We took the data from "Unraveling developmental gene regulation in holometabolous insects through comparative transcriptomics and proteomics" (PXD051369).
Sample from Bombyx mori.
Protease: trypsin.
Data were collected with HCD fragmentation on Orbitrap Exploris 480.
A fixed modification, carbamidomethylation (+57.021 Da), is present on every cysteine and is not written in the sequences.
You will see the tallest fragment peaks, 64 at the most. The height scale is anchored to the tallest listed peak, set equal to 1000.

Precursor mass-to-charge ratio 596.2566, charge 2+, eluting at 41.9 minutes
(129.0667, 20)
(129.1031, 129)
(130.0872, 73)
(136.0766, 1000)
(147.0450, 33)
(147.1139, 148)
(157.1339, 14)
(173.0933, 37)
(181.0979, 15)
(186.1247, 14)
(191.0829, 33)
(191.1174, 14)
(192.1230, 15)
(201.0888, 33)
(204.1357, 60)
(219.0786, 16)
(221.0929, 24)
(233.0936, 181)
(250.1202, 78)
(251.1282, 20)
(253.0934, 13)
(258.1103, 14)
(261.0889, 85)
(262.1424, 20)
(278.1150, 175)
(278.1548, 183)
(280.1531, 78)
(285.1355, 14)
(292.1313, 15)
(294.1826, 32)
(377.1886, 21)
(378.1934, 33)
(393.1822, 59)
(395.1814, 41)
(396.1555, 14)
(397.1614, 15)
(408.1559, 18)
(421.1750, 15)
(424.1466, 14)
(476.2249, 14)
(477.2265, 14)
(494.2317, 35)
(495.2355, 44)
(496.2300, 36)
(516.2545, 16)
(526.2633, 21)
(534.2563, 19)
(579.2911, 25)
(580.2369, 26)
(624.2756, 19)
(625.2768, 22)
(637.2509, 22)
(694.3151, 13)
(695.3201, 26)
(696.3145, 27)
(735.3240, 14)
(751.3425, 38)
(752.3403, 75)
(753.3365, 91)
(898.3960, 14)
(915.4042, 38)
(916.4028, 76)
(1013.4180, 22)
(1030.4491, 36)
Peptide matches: {"YNYGAETN[Deamidated]MK": "confident, 99%"}
PTMs: deamidation on N8
Monoisotopic mass: 1190.4914 Da
Matched intensity: 61%
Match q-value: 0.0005
Order not fixed by the main ion series: Y1-N2, A5-E6
Identified fragments:
136.0766	imm. Y
278.1548	y(2)+
278.1150	b(2)+
147.1139	y(1)+
129.1031	y(1)-H2O+
261.0889	b(2)-NH3+
250.1202	a(2)+
130.0872	y(1)-NH3+
393.1822	y(3)+
751.3425	y(7)+
173.0933	int AE-CO
494.2317	y(4)+
201.0888	int AE
221.0929	int YG
129.0667	int GA
292.1313	int YGA
421.1750	int YGAE
258.1103	int GAE
424.1466	b(3)-NH3+
476.2249	y(4)-H2O+
694.3151	y(6)+